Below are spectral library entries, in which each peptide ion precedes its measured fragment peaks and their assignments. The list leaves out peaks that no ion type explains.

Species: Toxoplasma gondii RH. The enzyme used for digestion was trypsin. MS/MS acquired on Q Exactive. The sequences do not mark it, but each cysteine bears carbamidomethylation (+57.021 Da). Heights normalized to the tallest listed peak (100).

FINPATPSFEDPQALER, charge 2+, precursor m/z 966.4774
• 120.081|15 "immonium F"
• 141.102|3 "int PA-CO"
• 169.097|9 "int PA"
• 175.119|4 "y1"
• 212.103|13 "int NP"
• 226.119|2 "int PQ"
• 228.134|3 "int IN"
• 233.164|25 "a2"
• 252.134|7 "int PAT-H2O"
• 261.159|20 "b2"
• 270.144|18 "int PAT"
• 283.140|9 "int NPA"
• 304.161|3 "y2"
• 375.202|27 "b3"
• 384.187|13 "int NPAT"
• 417.248|2 "y3"
• 472.254|3 "b4"
• 515.297|2 "a5"
• 526.265|3 "b5-NH3"
• 543.292|6 "b5"
• 576.230|3 "int PSFED"
• 616.342|4 "y5"
• 626.329|8 "b6-H2O"
• 627.313|10 "b6-NH3"
• 644.339|12 "b6"
• 644.811|13 "y11²⁺"
• 686.329|9 "y12-H2O²⁺"
• 695.334|9 "y12²⁺"
• 713.392|54 "y6"
• 721.853|2 "y13-H2O²⁺"
• 770.374|12 "y14-H2O²⁺"
• 779.379|24 "y14²⁺"
• 827.390|4 "y15-H2O²⁺"
• 828.419|7 "b8"
• 836.398|4 "y15²⁺"
• 957.466|9 "y8"
• 1104.529|6 "b10"
• 1191.565|6 "y10"
• 1288.615|100 "y11"
• 1389.663|14 "y12"
• 1460.708|3 "y13"
• 1557.753|15 "y14"
Chance of being right: 99%

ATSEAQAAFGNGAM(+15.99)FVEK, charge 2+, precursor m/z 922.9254
• 129.102|17 "y1-H2O"
• 147.113|13 "y1"
• 200.101|22 "int AQ"
• 217.081|25 "int SE"
• 242.113|17 "b3-H2O"
• 258.144|19 "y2-H2O"
• 271.139|14 "int AQA"
• 276.155|23 "y2"
• 288.119|22 "int SEA"
• 371.157|29 "b4-H2O"
• 375.224|24 "y3"
• 389.167|16 "b4"
• 416.177|12 "int SEAQ"
• 442.191|26 "b5-H2O"
• 460.203|22 "b5"
• 570.250|17 "b6-H2O"
• 588.259|19 "b6"
• 641.285|17 "b7-H2O"
• 659.297|26 "b7"
• 669.324|22 "y5"
• 684.313|11 "y13-H2O²⁺"
• 730.330|15 "b8"
• 797.381|26 "y7"
• 904.446|31 "y9-CH4SO"
• 911.434|18 "y8"
• 968.449|100 "y9"
• 1051.518|33 "y10-CH4SO"
• 1115.522|77 "y10"
• 1122.557|23 "y11-CH4SO"
• 1186.554|81 "y11"
• 1193.585|21 "y12-CH4SO"
• 1257.592|70 "y12"
• 1368.616|13 "y13-NH3"
• 1385.636|17 "y13"
• 1456.674|15 "y14"
Chance of being right: 99%

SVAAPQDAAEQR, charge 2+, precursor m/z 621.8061
• 101.071|1 "immonium Q"
• 115.087|4 "int AA-CO"
• 143.082|3 "int AA"
• 159.113|39 "a2"
• 169.097|2 "b2-H2O"
• 175.119|5 "y1"
• 187.108|46 "b2"
• 198.124|2 "int PQ-CO"
• 226.119|9 "int PQ"
• 240.134|4 "b3-H2O"
• 258.145|78 "b3"
• 301.187|5 "a4"
• 303.177|10 "y2"
• 311.171|3 "b4-H2O"
• 329.182|12 "b4"
• 341.145|6 "int PQD"
• 400.186|2 "y7-H2O²⁺"
• 409.193|2 "y7²⁺"
• 412.184|2 "int APQD"
• 432.218|3 "y3"
• 449.207|9 "y8-NH3²⁺"
• 457.719|87 "y8²⁺"
• 483.221|2 "int PQDAA"
• 493.238|11 "y9²⁺"
• 503.257|5 "y4"
• 574.295|15 "y5"
• 612.262|2 "int PQDAAE"
• 689.320|17 "y6"
• 800.355|2 "y7-NH3"
• 817.378|9 "y7"
• 897.405|3 "y8-NH3"
• 914.431|100 "y8"
• 985.468|12 "y9"
• 1056.507|19 "y10"
Chance of being right: 99%

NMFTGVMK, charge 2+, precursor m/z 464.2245
• 120.081|21 "immonium F"
• 129.102|48 "y1-H2O"
• 147.112|26 "y1"
• 218.096|67 "a2"
• 278.152|55 "y2"
• 377.216|25 "y3"
• 434.243|20 "y4"
• 535.292|81 "y5"
• 682.358|100 "y6"
Chance of being right: 99%